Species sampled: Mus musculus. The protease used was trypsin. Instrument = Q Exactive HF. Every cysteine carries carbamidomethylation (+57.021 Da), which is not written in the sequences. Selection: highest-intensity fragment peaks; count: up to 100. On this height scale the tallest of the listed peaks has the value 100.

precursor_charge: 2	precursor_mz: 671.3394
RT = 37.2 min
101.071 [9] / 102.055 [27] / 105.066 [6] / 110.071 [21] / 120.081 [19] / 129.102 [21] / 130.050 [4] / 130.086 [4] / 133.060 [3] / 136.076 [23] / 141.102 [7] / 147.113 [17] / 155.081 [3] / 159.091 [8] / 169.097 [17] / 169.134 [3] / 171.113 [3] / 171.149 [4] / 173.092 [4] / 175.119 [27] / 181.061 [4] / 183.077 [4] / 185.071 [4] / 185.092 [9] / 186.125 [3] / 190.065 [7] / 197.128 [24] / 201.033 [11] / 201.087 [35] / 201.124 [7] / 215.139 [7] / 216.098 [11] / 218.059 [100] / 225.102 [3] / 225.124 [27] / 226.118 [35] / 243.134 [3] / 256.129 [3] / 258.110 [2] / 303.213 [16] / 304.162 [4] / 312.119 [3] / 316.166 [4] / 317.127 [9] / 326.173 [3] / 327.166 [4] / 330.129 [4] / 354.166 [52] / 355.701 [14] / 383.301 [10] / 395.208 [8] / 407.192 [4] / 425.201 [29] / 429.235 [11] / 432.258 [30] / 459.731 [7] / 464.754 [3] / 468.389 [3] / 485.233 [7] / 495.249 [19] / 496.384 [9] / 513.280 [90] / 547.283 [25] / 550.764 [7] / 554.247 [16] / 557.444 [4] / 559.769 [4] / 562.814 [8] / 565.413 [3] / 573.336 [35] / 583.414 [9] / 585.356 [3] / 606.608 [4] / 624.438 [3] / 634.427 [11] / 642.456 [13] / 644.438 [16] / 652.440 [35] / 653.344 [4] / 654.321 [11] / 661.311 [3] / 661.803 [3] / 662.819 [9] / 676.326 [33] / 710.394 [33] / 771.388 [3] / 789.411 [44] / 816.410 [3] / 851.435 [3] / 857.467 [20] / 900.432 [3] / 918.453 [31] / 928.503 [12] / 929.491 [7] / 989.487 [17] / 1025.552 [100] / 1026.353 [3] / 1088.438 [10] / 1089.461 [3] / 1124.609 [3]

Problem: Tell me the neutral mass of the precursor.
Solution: Result 1340.664 Da; calc: (m/z − 1.00728) × 2.

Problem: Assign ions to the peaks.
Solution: {"175.119": "y1 +R", "304.162": "y2 +E", "573.336": "y5 +GIV", "710.394": "y6 +H", "355.701": "y6(2+)", "857.467": "y7 +F", "429.235": "y7(2+)", "928.503": "y8 +A", "464.754": "y8(2+)", "1025.552": "y9 +P", "513.280": "y9(2+)", "562.814": "y10(2+) +V", "218.059": "b2 +GC", "317.127": "b3 +V", "190.065": "a2", "316.166": "int(PAF)", "102.055": "imm. E", "110.071": "imm. H", "120.081": "imm. F"}

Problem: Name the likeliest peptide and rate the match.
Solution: GCVPAFHGIVER, 99%

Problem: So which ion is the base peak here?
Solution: m/z 1025.552 represents y9, namely the last 9 residues (PAFHGIVER), charge 1+.

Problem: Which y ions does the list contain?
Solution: y1, y2, y5, y6, y7, y8, y9 and y10.

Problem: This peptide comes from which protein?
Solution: Inositol-trisphosphate 3-kinase A (Itpka, Q8R071), residues 227 to 238.

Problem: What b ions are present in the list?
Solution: b2 and b3.